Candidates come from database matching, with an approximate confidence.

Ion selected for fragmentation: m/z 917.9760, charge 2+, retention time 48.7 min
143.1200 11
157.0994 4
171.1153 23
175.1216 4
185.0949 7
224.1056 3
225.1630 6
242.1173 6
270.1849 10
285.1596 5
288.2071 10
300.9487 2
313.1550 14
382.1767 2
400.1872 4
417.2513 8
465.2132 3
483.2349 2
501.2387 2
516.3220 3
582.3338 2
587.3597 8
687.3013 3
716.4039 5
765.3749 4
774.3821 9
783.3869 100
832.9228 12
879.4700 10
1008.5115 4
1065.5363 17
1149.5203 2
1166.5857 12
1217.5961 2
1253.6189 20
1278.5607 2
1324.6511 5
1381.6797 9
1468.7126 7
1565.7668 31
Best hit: GIVPSGASTGEYEAVELR [secure]
PTMs: none
Molecular formula: C79H127N21O29
Precursor error: +14.5 ppm
Bond coverage: 16 of 17
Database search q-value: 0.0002
Protein match: Enolase (eno, A0A1D2K5L8)
Location: 35-52
Organism: Brochothrix thermosphacta
Neutral mass: 1833.937 Da
Residues whose order the peaks leave open: G1-I2
Assignments:
143.1200 11 a2
157.0994 4 internal-PS-CO
171.1153 23 b2
175.1216 4 y1
185.0949 7 internal-PS
224.1056 3 internal-PSG-H2O
225.1630 6 ?
242.1173 6 internal-PSG
270.1849 10 b3
285.1596 5 ?
288.2071 10 y2
300.9487 2 ?
313.1550 14 internal-PSGA
382.1767 2 ?
400.1872 4 internal-PSGAS
417.2513 8 y3
465.2132 3 ?
483.2349 2 ?
501.2387 2 internal-PSGAST
516.3220 3 y4
582.3338 2 b7
587.3597 8 y5
687.3013 3 ?
716.4039 5 y6
765.3749 4 ?
774.3821 9 y15-H2O++
783.3869 100 y15++
832.9228 12 y16++
879.4700 10 y7
1008.5115 4 y8
1065.5363 17 y9
1149.5203 2 ?
1166.5857 12 y10
1217.5961 2 ?
1253.6189 20 y11
1278.5607 2 ?
1324.6511 5 y12
1381.6797 9 y13
1468.7126 7 y14
1565.7668 31 y15

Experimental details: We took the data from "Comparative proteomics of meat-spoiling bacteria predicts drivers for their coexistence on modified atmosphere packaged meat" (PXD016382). Sample conditions: material: bacterial cells; medium: meat simulation medium; time: exponential growth phase. Digestion was done with trypsin. These are HCD spectra acquired on Q Exactive HF-X.